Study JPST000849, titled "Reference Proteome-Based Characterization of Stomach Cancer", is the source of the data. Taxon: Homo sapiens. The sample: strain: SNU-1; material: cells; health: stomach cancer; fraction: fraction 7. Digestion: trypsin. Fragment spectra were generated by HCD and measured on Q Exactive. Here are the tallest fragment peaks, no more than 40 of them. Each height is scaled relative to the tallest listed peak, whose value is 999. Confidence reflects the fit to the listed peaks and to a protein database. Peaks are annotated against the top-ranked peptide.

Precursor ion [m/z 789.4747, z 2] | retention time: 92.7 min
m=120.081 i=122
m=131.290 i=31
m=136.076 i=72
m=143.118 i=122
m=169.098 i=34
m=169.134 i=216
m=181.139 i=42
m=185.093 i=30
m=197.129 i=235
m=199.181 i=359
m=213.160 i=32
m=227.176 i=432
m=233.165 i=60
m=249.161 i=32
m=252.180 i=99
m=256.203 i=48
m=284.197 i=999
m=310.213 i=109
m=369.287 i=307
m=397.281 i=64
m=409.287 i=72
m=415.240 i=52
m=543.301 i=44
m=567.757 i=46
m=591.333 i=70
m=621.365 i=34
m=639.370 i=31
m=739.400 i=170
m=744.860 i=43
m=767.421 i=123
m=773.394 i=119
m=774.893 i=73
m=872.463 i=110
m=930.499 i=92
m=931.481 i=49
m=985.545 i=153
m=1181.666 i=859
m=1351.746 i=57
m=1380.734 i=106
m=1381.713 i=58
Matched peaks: Imm-Y (136.08) | int(PV-CO) (169.13) | int(PV) (197.13) | a2 (199.18) | int(VI) (213.16) | b2 (227.18) | y2 (252.18) | a3 (256.20) | b3 (284.20) | int(IPV) (310.21) | a4 (369.29) | b4 (397.28) | y3 (415.24) | y4 (543.30) | y10^2 (591.33) | y11-NH3^2 (639.37) | y6 (773.39) | y7 (872.46) | y8 (985.55) | y10 (1181.67)
Candidates:
- ILGIPVIVTEQYPK(+8.01) (firm, 99%)
Chemical formula: C69[13C]6H124N14[15N]2O20
Theoretical neutral mass: 1576.9320 Da
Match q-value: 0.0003
Protein match: Isochorismatase domain-containing protein 1 (ISOC1, Q96CN7)
Position in protein: 149-162
Precursor neutral mass: 1576.935 Da